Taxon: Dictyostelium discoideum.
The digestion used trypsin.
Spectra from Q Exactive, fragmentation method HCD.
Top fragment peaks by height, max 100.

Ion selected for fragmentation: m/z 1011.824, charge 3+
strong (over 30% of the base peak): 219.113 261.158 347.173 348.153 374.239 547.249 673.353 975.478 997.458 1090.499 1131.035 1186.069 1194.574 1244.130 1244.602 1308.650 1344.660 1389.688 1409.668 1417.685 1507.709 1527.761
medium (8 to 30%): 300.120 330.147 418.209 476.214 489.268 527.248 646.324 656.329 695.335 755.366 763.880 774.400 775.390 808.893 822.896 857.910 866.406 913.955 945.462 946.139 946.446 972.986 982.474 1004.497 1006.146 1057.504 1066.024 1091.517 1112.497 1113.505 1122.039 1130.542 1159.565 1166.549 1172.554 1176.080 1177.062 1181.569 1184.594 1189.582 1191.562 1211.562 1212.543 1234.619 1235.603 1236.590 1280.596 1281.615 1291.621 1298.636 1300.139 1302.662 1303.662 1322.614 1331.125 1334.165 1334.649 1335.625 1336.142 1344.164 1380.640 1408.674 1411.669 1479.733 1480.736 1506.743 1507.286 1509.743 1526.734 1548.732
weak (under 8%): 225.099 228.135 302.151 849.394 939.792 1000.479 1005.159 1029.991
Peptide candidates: {"AQFAEVQEQLNQVHSLVDSNTPSDLNK, carrying a sodium ion in place of a proton (+21.982 Da) at an undetermined site": 0.90}
Organism: Dictyostelium discoideum | Measured neutral mass: 3032.450 Da
Identified fragments: 219.113: int(FA); 225.099: int(HS); 228.135: int(VQ); 261.158: y(2); 300.120: int(PSD); 330.147: b(3)-17; 347.173: b(3); 374.239: y(3); 418.209: b(4); 476.214: int(QFAE); 489.268: y(4); 527.248: int(PSDLN); 547.249: b(5); 646.324: b(6); 656.329: y(6)-17; 673.353: y(6); 695.335: y(13)^2; 755.366: y(14)-17^2; 763.880: y(14)^2; 774.400: y(7); 822.896: b(14)^2; 857.910: b(15)-17^2; 866.406: b(15)^2; 913.955: b(16)-18^2; 945.462: y(25)^3; 975.478: y(9); 982.474: y(18)-17^2; 1006.146: p-17^3; 1029.991: b(18)^2; 1090.499: y(10); 1122.039: b(20)-17^2; 1130.542: b(20)^2; 1131.035: b(20)^2+i; 1166.549: b(10); 1172.554: y(11)-17; 1186.069: y(21)-17^2; 1189.582: y(11); 1194.574: y(21)^2; 1235.603: y(22)-17^2; 1244.130: y(22)^2; 1280.596: b(11); 1300.139: y(23)-17^2; 1302.662: y(12); 1303.662: y(12)+i; 1308.650: y(23)^2; 1335.625: y(24)-17^2; 1344.164: y(24)^2; 1344.660: y(24)^2+i; 1389.688: y(13); 1408.674: b(12); 1417.685: y(25)^2; 1479.733: a(13); 1480.736: a(13)+i; 1507.709: b(13); 1509.743: y(14)-17; 1526.734: y(14)